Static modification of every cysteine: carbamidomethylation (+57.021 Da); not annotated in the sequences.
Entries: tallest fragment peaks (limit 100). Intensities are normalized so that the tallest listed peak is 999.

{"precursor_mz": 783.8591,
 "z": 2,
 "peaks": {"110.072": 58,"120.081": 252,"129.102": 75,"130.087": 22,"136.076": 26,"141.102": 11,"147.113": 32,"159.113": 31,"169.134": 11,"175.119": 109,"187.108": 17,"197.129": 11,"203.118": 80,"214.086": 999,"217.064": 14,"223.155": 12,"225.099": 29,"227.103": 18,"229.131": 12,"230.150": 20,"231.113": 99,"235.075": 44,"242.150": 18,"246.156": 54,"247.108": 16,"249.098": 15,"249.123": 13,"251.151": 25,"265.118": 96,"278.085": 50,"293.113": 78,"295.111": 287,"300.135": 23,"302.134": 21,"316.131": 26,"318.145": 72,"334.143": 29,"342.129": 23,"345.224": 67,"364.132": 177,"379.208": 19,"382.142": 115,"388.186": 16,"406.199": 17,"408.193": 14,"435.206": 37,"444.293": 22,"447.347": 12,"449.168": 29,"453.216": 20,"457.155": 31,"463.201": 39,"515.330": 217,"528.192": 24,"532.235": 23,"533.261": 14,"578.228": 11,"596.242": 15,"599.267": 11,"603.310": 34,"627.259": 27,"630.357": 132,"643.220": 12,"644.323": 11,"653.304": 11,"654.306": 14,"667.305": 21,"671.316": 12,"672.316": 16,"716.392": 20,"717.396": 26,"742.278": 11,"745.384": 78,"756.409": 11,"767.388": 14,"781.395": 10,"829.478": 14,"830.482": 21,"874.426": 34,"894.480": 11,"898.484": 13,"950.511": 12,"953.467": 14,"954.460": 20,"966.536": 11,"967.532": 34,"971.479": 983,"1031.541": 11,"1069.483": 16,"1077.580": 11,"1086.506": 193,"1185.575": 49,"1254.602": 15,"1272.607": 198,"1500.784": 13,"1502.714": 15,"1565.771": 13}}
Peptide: FM[Oxidation]SVDPEDDAVVAR (0.99)
Modifications: oxidation on M2 | Molecular formula: C66H103N17O25S | Calculated mass: 1565.7032 Da | Precursor mass error: +0.3 ppm | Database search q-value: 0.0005 | Observed mass: 1565.704 Da
Peak assignments: y1 175.119, y2 246.156, y3 345.224, y4 444.293, y5 515.330, y6 630.357, y7 745.384, y8 874.426, y9 971.479, y10 1086.506, y11 1185.575, y12 1272.607, b2 295.111, b3 382.142, b5 596.242, y2-NH3 229.131, y9-H2O 953.467, y9-NH3 954.460, y10-NH3 1069.483, y12-H2O 1254.602, b2-CH4SO 231.113, b3-CH4SO 318.145, b3-H2O 364.132, b4-H2O 463.201, b5-H2O 578.228, int(SV-CO) 159.113, int(SV) 187.108, int(M[Oxidation]S-H2O) 217.064, int(PE) 227.103, int(M[Oxidation]S) 235.075, int(SVD) 302.134, int(M[Oxidation]SV-H2O) 316.131, int(M[Oxidation]SV) 334.143, int(DPE) 342.129, int(M[Oxidation]SVD) 449.168, int(DPED) 457.155, int(PEDDA) 528.192, int(PEDDAV) 627.259, F immonium 120.081

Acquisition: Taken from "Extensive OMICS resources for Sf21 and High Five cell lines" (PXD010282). Species in the dataset: Spodoptera frugiperda and Trichoplusia ni. The sample: strain: Sf21; material: cells; extract: tryptic peptides, high pH reversed-phase prefractionated; method: MaxQuant Andromeda peak list, HCD FTMS. The sample was digested using trypsin. Fragments with a clear isotope pattern were recalculated as singly charged ions.